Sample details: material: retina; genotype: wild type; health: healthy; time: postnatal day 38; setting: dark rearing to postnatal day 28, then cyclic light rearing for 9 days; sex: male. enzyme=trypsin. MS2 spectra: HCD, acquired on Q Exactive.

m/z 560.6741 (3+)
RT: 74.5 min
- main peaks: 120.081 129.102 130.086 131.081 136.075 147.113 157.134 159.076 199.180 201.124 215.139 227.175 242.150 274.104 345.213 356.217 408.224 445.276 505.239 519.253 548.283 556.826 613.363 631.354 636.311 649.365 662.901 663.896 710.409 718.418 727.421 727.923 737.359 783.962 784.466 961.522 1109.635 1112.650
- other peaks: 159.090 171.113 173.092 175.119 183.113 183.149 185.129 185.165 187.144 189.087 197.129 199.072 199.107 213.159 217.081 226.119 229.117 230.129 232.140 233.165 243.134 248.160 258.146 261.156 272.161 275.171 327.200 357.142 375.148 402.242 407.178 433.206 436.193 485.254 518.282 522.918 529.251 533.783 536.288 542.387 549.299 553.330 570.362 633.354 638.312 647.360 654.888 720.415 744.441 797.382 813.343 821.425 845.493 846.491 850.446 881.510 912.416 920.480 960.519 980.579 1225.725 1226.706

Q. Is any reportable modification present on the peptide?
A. Modifications to report: none.

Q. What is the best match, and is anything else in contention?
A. LLEVLSGERLPKPTK
Reliability: 0.99

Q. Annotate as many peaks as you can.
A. 727.923: y13 2+ isotope; 727.421: y13 2+; 199.180: a2; 227.175: b2; 662.901: y12 2+; 345.213: y3; 784.466: y14 2+ isotope; 613.363: y11 2+; 147.113: y1; 129.102: y1-H2O; 718.418: y13-H2O 2+; 783.962: y14 2+; 1112.650: y10; 556.826: y10 2+; 130.086: y1-NH3; 356.217: b3; 258.146: int(LSG); 1225.725: y11; 570.362: y5; 553.330: y5-NH3; 327.200: y3-H2O; 248.160: y2
Looks chimeric with: SADTLWGIQK/2 at m/z 559.80, with 159.076: b2; 274.104: b3; 275.171: y2; 375.148: b4; 445.276: y4; 631.354: y5; 744.441: y6; 845.493: y7; 960.519: y8